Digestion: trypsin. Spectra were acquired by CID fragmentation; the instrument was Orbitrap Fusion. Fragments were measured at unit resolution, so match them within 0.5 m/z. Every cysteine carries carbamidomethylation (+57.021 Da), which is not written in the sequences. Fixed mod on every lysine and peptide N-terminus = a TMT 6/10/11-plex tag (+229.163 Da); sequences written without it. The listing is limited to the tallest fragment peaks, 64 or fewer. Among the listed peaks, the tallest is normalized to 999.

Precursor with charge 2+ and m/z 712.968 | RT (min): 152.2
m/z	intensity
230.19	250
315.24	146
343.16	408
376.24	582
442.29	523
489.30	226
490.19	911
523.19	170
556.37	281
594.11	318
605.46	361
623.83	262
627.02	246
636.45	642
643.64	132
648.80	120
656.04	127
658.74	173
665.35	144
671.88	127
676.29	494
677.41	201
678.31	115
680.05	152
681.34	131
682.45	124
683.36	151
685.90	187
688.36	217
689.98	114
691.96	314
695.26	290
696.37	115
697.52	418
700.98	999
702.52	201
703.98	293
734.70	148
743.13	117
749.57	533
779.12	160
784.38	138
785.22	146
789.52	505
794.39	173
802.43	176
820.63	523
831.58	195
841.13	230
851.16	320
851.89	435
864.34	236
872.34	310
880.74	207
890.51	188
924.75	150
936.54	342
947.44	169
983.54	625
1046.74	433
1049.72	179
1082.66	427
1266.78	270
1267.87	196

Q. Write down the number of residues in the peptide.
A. Its length is 8 residues.

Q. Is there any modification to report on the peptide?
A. No modifications to list.

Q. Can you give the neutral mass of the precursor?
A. From (m/z − 1.00728) × 2 we get 1423.921 Da.

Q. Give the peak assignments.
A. [(315.24, "a1"), (343.16, "b1"), (376.24, "y1"), (442.29, "b2"), (489.30, "y2"), (605.46, "b3"), (636.45, "y3"), (676.29, "b4"), (677.41, "b4 isotope"), (703.98, "precursor-H2O++"), (749.57, "y4"), (789.52, "b5"), (820.63, "y5"), (936.54, "b6"), (983.54, "y6"), (1049.72, "b7"), (1082.66, "y7")]

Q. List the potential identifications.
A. LVYAIFLK (confidence 0.99)

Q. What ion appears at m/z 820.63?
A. The signal at m/z 820.63 corresponds to y5, namely the last 5 residues (AIFLK), charge 1+.

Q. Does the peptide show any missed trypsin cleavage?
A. No, none.

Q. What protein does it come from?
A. Plasma alpha-L-fucosidase (FUCA2, Q9BTY2), residues 394 to 401.

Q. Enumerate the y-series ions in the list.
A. y1, y2, y3, y4, y5, y6 and y7.